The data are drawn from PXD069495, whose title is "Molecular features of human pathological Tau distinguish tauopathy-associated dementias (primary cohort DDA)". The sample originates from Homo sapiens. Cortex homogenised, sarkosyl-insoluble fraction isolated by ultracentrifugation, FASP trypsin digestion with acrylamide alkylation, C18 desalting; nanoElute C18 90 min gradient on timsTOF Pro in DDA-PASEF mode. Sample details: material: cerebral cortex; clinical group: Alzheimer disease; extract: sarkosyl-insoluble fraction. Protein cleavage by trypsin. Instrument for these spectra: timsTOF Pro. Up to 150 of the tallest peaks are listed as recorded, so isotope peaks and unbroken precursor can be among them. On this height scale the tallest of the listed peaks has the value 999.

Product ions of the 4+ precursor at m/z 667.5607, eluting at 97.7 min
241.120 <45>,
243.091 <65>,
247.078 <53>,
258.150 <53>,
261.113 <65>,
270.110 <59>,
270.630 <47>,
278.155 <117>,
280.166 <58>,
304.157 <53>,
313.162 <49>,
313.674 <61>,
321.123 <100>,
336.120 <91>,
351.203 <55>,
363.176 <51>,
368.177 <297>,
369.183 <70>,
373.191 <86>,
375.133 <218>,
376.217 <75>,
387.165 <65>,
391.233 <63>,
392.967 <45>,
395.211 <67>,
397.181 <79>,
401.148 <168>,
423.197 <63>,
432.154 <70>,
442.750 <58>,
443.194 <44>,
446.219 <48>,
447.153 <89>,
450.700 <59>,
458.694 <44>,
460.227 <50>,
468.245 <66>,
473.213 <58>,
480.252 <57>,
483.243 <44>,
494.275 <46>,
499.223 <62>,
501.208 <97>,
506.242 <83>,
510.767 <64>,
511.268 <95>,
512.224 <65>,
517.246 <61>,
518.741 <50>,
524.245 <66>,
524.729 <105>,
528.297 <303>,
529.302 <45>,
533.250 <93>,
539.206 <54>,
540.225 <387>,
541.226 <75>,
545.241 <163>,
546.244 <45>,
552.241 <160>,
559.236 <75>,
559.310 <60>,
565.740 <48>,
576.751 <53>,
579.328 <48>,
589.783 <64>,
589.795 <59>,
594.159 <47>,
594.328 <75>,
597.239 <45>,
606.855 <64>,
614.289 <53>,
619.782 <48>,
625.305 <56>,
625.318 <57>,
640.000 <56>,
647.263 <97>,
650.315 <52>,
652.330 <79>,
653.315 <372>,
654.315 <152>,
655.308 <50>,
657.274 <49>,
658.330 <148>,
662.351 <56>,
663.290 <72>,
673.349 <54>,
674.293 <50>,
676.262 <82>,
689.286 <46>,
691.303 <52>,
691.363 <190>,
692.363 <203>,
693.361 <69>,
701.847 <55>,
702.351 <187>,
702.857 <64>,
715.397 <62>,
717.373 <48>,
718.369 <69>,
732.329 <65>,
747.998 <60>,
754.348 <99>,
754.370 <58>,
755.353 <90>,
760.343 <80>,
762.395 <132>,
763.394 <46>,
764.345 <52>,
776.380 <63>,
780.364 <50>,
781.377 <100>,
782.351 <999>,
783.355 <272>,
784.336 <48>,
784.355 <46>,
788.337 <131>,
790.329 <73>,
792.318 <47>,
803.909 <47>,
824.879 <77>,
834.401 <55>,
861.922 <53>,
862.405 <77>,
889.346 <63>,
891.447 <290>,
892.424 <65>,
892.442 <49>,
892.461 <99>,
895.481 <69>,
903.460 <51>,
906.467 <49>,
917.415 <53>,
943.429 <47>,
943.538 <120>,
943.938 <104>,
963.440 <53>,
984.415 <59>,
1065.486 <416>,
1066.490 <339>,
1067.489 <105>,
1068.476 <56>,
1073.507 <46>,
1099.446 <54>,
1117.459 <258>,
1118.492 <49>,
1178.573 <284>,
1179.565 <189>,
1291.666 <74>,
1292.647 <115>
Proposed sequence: MVHN[+0.9840]GIEYGDMQLIC[+71.0371]EAYHLMK
Certainty: 95%
Alternatives: none found
Chemical formula: C116H179N29O35S4; Monoisotopic mass: 2666.2001 Da; Error: +5.1 ppm; Explained intensity: 50%; Protein: 6-phosphogluconate dehydrogenase, decarboxylating (PGD, P52209); Observed mass: 2666.214 Da
Peak annotations:
782.351 b7
1065.486 y8
540.225 b5
653.315 b6
1066.490 y8 isotope
528.297 y4
368.177 b3
891.447 y7
1178.573 y9
783.355 b7 isotope
1117.459 b10
375.133 internal DMQ
691.363 y5
654.315 b6 isotope
762.395 y6
278.155 y2
524.729 y8-NH3^2
1067.489 y8 2nd isotope
943.938 y15^2 isotope
501.208 internal EAYH
511.268 y4-NH3
533.250 y8^2
336.120 internal YGD
373.191 y6-NH3^2
824.879 y13-NH3^2
541.226 b5 isotope
559.236 b10^2
1291.666 y10
663.290 p-NH3^4
369.183 b3 isotope
432.154 internal GDMQ
524.245 y8-H2O^2
589.783 y9^2
423.197 internal HN[+0.9840]GI
391.233 y3
984.415 b9-H2O
473.213 b8^2
625.318 a6
701.847 y11-NH3^2
1099.446 b10-H2O
247.078 internal DM
861.922 y14^2
764.345 b7-H2O
446.219 y7^2
943.429 y15^2
763.394 y6 isotope
784.355 b7 2nd isotope
529.302 y4 isotope